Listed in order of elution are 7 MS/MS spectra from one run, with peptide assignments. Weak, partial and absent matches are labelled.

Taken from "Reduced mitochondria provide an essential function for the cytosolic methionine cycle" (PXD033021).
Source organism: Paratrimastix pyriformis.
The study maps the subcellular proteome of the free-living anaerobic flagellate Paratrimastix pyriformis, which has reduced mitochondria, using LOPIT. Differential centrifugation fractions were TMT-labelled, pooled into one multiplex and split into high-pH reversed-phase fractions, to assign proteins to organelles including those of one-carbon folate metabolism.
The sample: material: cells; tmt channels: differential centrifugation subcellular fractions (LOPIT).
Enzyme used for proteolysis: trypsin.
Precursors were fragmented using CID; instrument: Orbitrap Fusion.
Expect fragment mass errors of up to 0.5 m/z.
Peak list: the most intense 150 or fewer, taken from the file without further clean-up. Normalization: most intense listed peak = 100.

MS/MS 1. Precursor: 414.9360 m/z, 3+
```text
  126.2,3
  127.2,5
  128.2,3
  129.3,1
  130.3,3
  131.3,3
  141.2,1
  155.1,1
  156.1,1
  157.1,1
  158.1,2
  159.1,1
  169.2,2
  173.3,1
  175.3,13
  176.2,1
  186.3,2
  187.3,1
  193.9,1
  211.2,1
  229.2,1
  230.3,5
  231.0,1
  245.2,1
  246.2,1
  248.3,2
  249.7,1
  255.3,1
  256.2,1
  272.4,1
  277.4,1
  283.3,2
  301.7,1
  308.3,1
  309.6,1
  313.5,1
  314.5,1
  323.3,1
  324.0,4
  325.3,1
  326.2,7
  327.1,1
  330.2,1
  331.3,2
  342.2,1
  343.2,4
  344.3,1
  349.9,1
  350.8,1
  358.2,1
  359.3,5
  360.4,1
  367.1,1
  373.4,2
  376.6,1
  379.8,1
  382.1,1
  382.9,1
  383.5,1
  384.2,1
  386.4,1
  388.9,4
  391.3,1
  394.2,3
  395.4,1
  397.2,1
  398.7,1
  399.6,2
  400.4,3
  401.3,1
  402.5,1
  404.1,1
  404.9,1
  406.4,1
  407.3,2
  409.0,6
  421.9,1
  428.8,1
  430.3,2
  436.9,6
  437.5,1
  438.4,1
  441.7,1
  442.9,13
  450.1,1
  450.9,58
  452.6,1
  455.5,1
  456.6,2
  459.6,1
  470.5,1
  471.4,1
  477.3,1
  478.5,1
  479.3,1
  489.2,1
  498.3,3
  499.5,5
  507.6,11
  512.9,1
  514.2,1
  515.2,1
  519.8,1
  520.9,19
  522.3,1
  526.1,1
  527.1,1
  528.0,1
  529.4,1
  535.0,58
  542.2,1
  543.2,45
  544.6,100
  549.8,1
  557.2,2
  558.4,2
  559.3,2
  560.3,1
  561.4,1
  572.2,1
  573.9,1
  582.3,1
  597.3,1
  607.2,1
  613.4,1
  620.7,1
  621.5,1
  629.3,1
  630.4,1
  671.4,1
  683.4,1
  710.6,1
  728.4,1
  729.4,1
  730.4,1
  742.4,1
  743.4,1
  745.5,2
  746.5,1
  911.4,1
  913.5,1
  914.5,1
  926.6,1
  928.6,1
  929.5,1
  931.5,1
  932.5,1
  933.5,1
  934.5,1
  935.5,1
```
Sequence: [+229.1629]-EALK[+229.1629]PAR
Conf.: 0.95
Not ruled out: none
Precursor error: +0.0 ppm
Intensity explained: 44%
Source protein: Bromodomain adjacent to zinc finger domain protein 1A (PAPYR_677, A0ABQ8UU62)
Marked peaks: 175.3 -> y1; 326.2 -> y3-NH3; 343.2 -> y3; 359.3 -> b1; 360.4 -> b1 M+1; 407.3 -> y5++; 430.3 -> b2; 442.9 -> y6++; 450.9 -> b4++; 499.5 -> b5++; 535.0 -> b6++; 543.2 -> b3

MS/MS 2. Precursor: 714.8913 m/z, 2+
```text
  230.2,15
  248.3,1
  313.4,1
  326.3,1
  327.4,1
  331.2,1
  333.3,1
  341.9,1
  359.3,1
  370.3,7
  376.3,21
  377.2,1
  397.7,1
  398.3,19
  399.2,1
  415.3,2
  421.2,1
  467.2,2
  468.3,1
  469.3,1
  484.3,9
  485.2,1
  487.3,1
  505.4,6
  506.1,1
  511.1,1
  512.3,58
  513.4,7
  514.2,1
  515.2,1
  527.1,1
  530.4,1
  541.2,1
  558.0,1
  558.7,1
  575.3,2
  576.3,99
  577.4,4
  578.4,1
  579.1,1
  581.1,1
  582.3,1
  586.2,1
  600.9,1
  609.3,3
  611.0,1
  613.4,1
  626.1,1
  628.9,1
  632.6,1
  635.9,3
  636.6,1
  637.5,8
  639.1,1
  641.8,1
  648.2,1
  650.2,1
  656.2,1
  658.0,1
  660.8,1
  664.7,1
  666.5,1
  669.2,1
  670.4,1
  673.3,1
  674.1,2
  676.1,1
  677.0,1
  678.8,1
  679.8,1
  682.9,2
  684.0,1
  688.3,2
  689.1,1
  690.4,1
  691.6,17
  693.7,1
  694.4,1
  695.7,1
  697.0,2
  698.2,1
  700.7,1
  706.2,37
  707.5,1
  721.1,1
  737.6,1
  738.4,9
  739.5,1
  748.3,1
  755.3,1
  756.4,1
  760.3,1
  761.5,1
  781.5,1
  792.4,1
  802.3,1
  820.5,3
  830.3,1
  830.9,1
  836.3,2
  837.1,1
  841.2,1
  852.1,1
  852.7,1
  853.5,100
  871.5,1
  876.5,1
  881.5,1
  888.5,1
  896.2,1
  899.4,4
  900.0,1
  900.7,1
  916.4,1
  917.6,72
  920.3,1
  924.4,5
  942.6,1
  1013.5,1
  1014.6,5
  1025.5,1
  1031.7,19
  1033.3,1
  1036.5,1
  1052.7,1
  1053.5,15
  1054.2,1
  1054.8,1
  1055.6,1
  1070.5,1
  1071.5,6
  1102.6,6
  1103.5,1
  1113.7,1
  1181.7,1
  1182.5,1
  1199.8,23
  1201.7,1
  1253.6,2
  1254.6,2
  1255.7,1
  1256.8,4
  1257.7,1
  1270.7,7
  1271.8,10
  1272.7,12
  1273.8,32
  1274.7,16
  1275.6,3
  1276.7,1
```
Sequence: no peptide assigned

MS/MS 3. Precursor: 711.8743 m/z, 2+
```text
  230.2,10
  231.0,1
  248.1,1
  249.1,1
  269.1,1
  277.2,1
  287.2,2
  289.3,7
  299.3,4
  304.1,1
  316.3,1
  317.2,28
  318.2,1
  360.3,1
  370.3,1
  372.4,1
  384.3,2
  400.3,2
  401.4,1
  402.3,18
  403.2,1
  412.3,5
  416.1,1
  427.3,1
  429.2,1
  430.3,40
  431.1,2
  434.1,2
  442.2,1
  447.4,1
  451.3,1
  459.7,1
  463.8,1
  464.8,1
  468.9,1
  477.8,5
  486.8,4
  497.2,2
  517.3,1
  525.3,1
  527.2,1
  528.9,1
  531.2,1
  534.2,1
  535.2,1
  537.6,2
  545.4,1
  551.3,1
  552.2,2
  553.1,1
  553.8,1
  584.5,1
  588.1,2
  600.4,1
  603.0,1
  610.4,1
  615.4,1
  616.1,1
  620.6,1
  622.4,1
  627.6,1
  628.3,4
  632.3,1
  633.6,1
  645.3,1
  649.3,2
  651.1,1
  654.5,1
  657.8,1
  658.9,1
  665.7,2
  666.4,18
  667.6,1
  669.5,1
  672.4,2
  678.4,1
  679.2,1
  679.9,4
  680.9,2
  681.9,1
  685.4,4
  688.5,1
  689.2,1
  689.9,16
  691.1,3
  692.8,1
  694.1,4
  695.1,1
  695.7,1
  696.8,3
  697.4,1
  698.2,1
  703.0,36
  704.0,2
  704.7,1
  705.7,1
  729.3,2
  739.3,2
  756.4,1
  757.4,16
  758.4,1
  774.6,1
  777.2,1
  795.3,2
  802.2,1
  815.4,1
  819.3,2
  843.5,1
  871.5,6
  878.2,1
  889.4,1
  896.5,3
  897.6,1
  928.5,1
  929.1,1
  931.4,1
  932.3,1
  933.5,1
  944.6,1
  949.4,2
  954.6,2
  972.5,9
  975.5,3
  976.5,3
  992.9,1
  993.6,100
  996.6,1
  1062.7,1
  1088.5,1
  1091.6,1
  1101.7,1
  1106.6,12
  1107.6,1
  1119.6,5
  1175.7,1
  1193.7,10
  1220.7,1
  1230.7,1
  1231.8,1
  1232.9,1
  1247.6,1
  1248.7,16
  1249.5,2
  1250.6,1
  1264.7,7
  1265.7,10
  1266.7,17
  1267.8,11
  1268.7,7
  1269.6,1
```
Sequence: [+229.1629]-SIPTENTFER
Conf.: 0.99
Not ruled out: none
Precursor error: -0.9 ppm
Intensity explained: 62%
Source protein: Autophagy-related protein 3 (PAPYR_291, A0ABQ8UVC1)
Marked peaks: 287.2 -> y2-NH3; 289.3 -> a1; 317.2 -> b1; 402.3 -> a2; 412.3 -> b2-H2O; 430.3 -> b2; 431.1 -> b2 M+1; 497.2 -> y8++; 552.2 -> y4; 553.1 -> y4 M+1; 628.3 -> b4; 649.3 -> y5-NH3; 666.4 -> y5; 703.0 -> prec-H2O++; 757.4 -> b5; 758.4 -> b5 M+1; 795.3 -> y6; 871.5 -> b6; 896.5 -> y7; 897.6 -> y7 M+1; 954.6 -> b7-H2O; 972.5 -> b7; 975.5 -> y8-H2O; 993.6 -> y8; 1106.6 -> y9; 1107.6 -> y9 M+1; 1119.6 -> b8; 1248.7 -> b9; 1249.5 -> b9 M+1

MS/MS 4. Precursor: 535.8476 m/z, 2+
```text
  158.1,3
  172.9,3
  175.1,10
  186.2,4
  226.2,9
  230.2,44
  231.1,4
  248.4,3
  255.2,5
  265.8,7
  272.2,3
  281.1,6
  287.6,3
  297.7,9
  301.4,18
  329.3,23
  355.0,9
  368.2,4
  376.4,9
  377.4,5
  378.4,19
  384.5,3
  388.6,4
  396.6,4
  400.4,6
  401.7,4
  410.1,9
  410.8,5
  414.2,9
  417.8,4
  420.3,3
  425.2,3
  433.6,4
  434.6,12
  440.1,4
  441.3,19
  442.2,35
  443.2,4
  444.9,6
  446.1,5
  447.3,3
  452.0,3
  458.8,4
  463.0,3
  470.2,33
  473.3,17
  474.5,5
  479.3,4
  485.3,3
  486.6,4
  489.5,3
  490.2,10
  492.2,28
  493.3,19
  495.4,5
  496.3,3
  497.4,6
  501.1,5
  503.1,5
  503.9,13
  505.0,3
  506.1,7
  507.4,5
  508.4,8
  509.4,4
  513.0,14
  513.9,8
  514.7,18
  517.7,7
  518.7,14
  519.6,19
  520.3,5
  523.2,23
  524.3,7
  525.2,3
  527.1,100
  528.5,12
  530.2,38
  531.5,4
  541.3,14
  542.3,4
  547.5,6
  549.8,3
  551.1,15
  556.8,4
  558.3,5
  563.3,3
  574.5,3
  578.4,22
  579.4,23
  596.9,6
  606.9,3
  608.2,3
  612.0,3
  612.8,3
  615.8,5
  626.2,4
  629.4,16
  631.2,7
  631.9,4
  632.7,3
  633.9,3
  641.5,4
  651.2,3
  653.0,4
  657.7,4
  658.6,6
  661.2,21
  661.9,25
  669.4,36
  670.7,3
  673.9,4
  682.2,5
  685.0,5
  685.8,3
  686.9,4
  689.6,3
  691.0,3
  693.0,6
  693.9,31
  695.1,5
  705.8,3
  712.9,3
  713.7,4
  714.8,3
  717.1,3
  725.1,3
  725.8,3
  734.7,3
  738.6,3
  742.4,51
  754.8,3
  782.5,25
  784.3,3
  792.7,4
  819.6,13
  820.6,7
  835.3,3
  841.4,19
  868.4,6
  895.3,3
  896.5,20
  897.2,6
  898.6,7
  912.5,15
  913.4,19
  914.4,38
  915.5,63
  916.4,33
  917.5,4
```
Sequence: [+229.1629]-VIVQLNR
Conf.: 0.75
Not ruled out: another sequence or form, 0.25
Marked peaks: 175.1 -> y1; 329.3 -> b1; 414.2 -> a2; 442.2 -> b2; 443.2 -> b2 M+1; 523.2 -> b3-H2O; 524.3 -> b3-H2O M+1; 527.1 -> prec-H2O++; 530.2 -> y4; 541.3 -> b3; 542.3 -> b3 M+1; 629.4 -> y5; 669.4 -> b4; 742.4 -> y6; 782.5 -> b5; 896.5 -> b6

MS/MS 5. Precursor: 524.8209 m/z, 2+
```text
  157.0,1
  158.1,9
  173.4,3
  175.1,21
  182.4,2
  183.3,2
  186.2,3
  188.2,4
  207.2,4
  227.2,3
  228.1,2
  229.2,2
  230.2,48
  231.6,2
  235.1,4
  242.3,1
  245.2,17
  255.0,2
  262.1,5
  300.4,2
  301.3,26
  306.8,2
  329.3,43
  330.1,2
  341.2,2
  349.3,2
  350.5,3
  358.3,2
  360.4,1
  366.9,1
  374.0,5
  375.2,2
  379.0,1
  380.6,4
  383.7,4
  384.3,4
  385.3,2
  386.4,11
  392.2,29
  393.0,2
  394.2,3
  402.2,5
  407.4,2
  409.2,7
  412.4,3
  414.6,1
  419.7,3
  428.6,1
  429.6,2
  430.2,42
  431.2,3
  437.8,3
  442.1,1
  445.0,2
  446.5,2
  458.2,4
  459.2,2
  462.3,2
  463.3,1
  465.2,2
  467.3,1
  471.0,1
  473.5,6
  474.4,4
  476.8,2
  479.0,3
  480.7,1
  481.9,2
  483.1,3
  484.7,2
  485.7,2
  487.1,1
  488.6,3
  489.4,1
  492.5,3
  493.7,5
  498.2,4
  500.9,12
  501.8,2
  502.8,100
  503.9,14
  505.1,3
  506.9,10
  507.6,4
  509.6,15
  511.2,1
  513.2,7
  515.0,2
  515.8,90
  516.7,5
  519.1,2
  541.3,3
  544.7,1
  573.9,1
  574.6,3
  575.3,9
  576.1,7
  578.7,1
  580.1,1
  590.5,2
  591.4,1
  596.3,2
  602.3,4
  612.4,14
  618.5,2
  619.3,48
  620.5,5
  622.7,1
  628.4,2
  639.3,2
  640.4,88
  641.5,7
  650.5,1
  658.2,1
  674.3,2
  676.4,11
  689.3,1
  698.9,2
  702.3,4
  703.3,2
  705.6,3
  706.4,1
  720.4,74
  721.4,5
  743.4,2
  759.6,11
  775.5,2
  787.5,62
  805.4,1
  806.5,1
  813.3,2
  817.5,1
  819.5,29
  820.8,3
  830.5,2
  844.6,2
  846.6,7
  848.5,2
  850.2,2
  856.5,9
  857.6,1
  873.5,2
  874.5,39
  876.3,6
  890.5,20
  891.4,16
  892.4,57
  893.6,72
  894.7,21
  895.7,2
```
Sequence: [+229.1629]-VTPIFSR
Conf.: 0.75
Not ruled out: another sequence or form, 0.25
Marked peaks: 158.1 -> y1-NH3; 175.1 -> y1; 262.1 -> y2; 301.3 -> a1 or y5-H2O++; 329.3 -> b1; 392.2 -> y3-NH3; 402.2 -> a2; 409.2 -> y3; 412.4 -> b2-H2O; 430.2 -> b2; 431.2 -> b2 M+1; 515.8 -> prec-H2O++; 602.3 -> y5-NH3; 619.3 -> y5; 620.5 -> y5 M+1; 640.4 -> b4; 641.5 -> b4 M+1; 720.4 -> y6; 721.4 -> y6 M+1; 787.5 -> b5; 856.5 -> b6-H2O; 857.6 -> b6-H2O M+1; 874.5 -> b6

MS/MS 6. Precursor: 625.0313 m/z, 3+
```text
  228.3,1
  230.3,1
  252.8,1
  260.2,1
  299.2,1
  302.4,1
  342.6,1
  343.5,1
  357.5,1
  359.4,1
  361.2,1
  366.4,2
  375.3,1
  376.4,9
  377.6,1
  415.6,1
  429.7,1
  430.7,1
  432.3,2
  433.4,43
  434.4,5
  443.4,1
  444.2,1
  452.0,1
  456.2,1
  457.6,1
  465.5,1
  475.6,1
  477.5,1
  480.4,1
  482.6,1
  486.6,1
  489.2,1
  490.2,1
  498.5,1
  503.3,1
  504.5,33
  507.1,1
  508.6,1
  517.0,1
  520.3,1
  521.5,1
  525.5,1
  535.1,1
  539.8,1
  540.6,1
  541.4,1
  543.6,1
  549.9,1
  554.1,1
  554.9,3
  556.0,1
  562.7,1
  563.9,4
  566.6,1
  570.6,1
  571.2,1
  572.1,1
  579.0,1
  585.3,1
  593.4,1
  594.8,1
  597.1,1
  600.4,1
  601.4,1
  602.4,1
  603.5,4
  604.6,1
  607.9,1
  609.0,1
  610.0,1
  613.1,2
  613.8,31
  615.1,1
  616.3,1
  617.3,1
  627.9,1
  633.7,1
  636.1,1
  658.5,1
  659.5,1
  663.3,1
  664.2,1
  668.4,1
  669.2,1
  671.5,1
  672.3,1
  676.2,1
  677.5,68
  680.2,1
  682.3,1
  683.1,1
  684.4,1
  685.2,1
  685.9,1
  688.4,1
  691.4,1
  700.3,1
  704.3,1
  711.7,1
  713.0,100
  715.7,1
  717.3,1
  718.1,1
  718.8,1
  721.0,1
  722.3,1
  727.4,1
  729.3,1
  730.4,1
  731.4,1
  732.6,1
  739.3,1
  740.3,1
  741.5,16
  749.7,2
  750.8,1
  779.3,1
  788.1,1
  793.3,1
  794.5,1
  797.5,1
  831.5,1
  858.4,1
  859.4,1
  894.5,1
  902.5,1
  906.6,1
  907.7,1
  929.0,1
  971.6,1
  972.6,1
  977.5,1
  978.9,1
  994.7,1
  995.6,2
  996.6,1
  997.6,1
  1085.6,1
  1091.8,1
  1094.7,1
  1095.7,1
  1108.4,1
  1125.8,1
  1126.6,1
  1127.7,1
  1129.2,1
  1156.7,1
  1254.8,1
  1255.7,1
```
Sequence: [+229.1629]-VASLEEINANQVK[+229.1629]
Conf.: 0.40
Not ruled out: another sequence or form, 0.60
Marked peaks: 376.4 -> y1; 377.6 -> y1 M+1; 563.9 -> y8-H2O++; 603.5 -> y3; 604.6 -> y3 M+1

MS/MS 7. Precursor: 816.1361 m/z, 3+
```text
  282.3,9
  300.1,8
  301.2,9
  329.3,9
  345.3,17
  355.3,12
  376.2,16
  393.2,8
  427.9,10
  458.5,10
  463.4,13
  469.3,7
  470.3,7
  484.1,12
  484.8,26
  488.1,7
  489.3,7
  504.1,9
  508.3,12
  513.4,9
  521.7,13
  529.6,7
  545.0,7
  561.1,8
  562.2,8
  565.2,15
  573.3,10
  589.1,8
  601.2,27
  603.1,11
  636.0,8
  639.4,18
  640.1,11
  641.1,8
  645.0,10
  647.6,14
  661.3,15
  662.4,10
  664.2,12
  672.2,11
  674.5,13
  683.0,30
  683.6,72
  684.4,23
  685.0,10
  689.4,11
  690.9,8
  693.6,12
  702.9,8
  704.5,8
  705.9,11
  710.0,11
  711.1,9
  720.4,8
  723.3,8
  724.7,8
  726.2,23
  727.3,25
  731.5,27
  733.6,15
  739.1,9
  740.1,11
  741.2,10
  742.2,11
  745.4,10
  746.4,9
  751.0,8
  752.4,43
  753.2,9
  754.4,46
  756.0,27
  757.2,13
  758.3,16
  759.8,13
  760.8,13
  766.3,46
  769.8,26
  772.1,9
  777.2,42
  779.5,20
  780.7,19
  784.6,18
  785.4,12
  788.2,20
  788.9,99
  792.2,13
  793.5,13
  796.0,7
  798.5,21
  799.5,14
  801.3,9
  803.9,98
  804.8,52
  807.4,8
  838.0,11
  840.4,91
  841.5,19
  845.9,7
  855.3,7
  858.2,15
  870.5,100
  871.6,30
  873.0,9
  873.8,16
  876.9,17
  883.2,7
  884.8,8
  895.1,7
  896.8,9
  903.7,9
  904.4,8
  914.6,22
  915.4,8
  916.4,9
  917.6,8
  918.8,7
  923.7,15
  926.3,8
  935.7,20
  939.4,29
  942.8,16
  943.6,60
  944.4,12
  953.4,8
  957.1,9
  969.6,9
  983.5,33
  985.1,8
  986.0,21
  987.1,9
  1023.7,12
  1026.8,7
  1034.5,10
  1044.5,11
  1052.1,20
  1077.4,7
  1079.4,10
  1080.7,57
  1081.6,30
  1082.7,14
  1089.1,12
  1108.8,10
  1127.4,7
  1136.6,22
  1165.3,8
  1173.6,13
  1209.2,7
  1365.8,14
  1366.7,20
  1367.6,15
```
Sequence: [+229.1629]-FPALLTAPPALEGVPAAPEISR
Conf.: 0.85
Not ruled out: another sequence or form, 0.15
Precursor error: +1.2 ppm
Intensity explained: 19%
Source protein: Uncharacterized protein (PAPYR_12265, A0ABQ8U7J1)
Marked peaks: 470.3 -> y9++; 504.1 -> y4; 601.2 -> y5; 661.3 -> b11++; 672.2 -> y6; 752.4 -> y15++; 754.4 -> b13++; 803.9 -> b14++; 840.4 -> y8; 841.5 -> y8 M+1; 895.1 -> y18++; 923.7 -> b17++; 939.4 -> y9; 943.6 -> b7; 1136.6 -> b21++